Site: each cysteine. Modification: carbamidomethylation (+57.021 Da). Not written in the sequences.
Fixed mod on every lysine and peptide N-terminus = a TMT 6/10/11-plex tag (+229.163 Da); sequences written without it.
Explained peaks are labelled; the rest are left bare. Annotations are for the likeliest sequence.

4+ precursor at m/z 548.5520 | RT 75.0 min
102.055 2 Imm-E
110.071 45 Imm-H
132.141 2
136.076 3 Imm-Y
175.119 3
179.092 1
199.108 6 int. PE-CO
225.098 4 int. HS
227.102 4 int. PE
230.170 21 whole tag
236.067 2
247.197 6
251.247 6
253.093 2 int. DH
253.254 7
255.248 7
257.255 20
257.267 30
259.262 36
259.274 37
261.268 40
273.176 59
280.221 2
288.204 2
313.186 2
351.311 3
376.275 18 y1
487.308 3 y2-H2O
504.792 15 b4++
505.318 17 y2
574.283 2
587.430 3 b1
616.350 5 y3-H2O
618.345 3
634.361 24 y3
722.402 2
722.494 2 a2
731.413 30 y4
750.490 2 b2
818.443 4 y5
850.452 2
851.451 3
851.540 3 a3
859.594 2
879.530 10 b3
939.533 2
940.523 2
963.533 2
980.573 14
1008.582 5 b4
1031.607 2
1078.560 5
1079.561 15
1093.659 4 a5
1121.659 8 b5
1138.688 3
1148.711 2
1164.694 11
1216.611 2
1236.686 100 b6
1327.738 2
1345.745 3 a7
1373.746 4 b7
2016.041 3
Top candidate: KYEEIDHSPEEK (99%)
Theoretical neutral mass: 2190.1777 Da | Cleavages seen: 11 of 11 | Source protein: Elongation factor Tu, mitochondrial (MGAL_10B052720, A0A8B6EGY0) | Organism: Mytilus galloprovincialis | Neutral mass: 2190.179 Da | Residues whose order the peaks leave open: none

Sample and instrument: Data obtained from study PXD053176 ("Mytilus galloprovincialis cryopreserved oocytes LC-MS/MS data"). The analysed material came from Mytilus galloprovincialis. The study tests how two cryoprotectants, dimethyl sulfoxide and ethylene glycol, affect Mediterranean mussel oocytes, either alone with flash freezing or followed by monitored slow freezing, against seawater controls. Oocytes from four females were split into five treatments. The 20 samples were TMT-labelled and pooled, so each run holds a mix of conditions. Sample conditions: material: oocytes; multiplexed conditions: seawater control, DMSO 1.5 M, ethylene glycol 1.5 M, each cryoprotectant with flash freezing or monitored slow freezing; fraction: 3. Proteins were proteolysed with trypsin. Data were collected on LTQ Orbitrap Elite.